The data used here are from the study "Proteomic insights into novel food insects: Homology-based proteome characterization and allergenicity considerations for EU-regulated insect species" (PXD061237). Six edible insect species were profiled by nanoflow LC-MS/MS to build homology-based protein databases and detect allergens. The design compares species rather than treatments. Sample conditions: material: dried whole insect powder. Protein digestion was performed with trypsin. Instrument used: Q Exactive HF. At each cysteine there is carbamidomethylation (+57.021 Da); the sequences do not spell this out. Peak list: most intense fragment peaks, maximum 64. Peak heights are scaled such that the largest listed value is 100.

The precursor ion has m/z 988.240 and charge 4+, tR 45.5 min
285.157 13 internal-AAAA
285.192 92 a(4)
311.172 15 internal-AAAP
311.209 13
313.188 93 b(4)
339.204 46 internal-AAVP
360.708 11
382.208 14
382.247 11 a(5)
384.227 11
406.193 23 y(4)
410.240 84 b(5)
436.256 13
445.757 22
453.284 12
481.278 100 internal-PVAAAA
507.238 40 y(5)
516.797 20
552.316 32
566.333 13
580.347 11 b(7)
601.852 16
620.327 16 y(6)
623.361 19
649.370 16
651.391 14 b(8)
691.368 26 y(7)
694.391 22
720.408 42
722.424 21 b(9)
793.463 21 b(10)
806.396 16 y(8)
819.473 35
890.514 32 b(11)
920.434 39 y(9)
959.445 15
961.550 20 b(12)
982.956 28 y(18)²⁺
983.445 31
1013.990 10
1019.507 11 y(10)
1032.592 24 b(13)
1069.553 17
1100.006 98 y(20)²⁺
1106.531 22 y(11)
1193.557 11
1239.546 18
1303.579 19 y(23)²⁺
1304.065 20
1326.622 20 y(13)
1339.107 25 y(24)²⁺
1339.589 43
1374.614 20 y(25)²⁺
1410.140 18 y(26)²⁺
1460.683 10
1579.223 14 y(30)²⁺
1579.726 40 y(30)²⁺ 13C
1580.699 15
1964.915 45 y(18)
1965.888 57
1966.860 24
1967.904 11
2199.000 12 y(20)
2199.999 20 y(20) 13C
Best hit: AAAVPVAAAAPAAVAAAEYDPHPQYSYGYSVNDALTGDSK, 99%
Modifications: none
Elemental formula: C176H261N45O59
Theoretical neutral mass: 3948.8806 Da
Share of listed intensity explained: 66%
Observed mass: 3948.931 Da
Stretches of unproven order: A1-V4, V6-A7, E18-D20, P21-H22, P23-Y27, G28-Y29, G37-K40